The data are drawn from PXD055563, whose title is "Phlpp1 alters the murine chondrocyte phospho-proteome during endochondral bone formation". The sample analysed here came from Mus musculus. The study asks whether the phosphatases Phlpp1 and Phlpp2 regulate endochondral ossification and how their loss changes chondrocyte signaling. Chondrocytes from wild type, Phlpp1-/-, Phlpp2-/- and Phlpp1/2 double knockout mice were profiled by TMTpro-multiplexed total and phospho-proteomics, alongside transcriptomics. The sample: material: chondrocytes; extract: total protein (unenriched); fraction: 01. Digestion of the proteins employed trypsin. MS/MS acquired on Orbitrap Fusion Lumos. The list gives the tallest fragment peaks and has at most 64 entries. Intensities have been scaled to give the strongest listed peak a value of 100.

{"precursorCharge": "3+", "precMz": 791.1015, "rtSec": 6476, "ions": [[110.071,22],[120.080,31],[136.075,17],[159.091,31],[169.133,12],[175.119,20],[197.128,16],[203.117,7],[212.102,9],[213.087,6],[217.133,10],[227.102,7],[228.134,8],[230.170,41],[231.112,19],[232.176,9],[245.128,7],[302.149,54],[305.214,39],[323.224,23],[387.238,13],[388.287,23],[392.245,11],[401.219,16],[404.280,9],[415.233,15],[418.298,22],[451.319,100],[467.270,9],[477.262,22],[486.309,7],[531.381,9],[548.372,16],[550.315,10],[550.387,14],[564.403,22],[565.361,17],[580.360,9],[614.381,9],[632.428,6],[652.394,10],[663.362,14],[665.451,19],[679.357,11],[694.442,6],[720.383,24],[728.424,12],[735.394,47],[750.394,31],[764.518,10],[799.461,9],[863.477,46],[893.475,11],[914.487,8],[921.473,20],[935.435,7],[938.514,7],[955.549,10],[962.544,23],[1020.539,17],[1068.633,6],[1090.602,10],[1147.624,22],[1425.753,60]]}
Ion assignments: y1 +K[TMTpro] at 451.319, y2 +N at 565.361, y3 +S at 652.394, y4 +F at 799.461, y5 +D at 914.487, b1 +[TMTpro]-S at 392.245, b3 +GT at 550.315, b5 +GQ at 735.394, b6 +W at 921.473, b7 +V at 1020.539, a6 at 893.475, imm. F at 120.080, imm. W at 159.091, tag ion at 305.214
Assignment: [TMTpro]-SGTGQWVPVLQDFSNK[TMTpro]
Certainty: confident, 99%
Modified residues: a TMTpro tag on the N-terminus and a TMTpro tag on K16
From protein: T-cell immunomodulatory protein (Itfg1, Q99KW9)
Position in protein: 293-308
Precursor neutral mass: 2370.283 Da